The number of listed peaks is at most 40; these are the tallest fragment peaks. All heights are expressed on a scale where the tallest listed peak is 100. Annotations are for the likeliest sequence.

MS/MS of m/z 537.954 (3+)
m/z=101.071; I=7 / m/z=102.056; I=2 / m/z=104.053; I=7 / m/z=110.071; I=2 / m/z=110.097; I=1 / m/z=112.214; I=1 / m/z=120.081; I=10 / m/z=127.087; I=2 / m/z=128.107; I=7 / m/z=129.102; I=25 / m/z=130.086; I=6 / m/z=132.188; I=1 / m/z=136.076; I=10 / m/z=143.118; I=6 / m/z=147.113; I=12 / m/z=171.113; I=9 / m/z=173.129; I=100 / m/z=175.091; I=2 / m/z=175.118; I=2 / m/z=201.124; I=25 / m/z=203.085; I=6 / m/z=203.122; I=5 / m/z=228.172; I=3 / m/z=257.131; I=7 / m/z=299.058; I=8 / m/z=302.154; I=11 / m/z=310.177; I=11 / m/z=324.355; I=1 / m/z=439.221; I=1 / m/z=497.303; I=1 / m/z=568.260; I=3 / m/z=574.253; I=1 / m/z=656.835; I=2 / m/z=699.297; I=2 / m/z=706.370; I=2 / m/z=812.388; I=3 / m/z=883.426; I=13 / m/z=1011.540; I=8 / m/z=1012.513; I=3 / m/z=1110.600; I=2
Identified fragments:
147.113 y1 +K
310.177 y2 +Y
439.221 y3 +E
568.260 y4 +E
699.297 y5 +M
812.388 y6 +L
883.426 y7 +A
1110.600 y9 +VK
656.835 y11++ +AM
706.370 y12++ +V
201.124 b2 +TV
129.102 y1-H2O
130.086 y1-NH3
173.129 a2
143.118 VA-CO internal
171.113 VA internal
175.091 AM-CO internal
203.085 AM internal
228.172 VK internal
302.154 VAM internal
102.056 imm. E
104.053 imm. M
136.076 imm. Y
Shortlist:
  TVVAMVKALMEEYK	99%
Modifications: none
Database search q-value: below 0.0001
Precursor neutral mass: 1610.840 Da

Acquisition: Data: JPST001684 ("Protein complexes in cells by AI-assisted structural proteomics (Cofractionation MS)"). This one is from Bacillus subtilis subsp. subtilis str. 168. Sample details: strain: 168. Digestion of the proteins employed trypsin. The data come from Q Exactive.